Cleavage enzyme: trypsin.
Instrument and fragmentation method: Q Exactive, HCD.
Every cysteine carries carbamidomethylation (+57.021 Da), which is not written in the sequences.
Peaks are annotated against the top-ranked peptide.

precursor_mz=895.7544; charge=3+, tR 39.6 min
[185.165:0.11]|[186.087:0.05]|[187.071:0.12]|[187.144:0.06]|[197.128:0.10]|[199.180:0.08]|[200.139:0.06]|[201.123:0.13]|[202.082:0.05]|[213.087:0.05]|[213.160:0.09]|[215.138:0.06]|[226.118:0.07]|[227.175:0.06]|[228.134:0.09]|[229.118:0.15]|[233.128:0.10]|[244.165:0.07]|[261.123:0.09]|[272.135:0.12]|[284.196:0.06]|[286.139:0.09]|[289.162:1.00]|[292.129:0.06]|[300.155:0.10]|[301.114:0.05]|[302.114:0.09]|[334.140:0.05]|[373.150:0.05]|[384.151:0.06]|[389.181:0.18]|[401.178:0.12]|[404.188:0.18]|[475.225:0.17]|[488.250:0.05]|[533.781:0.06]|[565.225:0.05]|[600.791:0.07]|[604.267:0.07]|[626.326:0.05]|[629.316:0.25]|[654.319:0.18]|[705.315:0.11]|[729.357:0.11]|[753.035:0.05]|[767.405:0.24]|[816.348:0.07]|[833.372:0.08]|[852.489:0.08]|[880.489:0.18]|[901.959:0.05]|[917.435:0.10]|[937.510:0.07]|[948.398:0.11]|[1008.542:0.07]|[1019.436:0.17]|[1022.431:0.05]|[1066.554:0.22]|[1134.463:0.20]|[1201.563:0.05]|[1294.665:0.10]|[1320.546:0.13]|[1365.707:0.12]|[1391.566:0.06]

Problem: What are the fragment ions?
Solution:
y2: 289.16
y3: 404.19
y4: 475.23
y5: 604.27
y6: 705.32
y7: 833.37
y8: 948.40
y9: 1019.44
y10: 1134.46
y11: 1320.55
y12: 1391.57
b3: 401.18
b6: 654.32
b7: 767.41
b8: 880.49
b9: 937.51
b10: 1066.55
b10++: 533.78
b12: 1294.67
b13: 1365.71
y2-NH3: 272.14
y7-NH3: 816.35
b3-NH3: 384.15
a6: 626.33
a8: 852.49
int(VL-CO): 185.17
int(GE): 187.07
int(LI-CO): 199.18
int(EV-CO): 201.12
int(DP): 213.09
int(VL): 213.16
int(LI): 227.18
int(EV): 229.12
int(LIG): 284.20
int(GEV): 286.14
int(IGE): 300.16
int(AN[Deamidated]N): 301.11
int(WD): 302.11
int(AWD): 373.15

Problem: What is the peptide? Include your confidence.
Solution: ERDPGVLIGEVEAWDADQTEAN[Deamidated]NR
ID confidence: 0.98

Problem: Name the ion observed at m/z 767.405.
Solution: Peak at m/z 767.405, assigned b7: the first 7 residues (ERDPGVL), charge 1+.

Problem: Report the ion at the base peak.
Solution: m/z 289.162 corresponds to y2, i.e. the last 2 residues (NR), charge 1+.

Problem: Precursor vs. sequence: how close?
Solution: Taking 895.7511 as the calculated m/z, the error equals +3.7 ppm.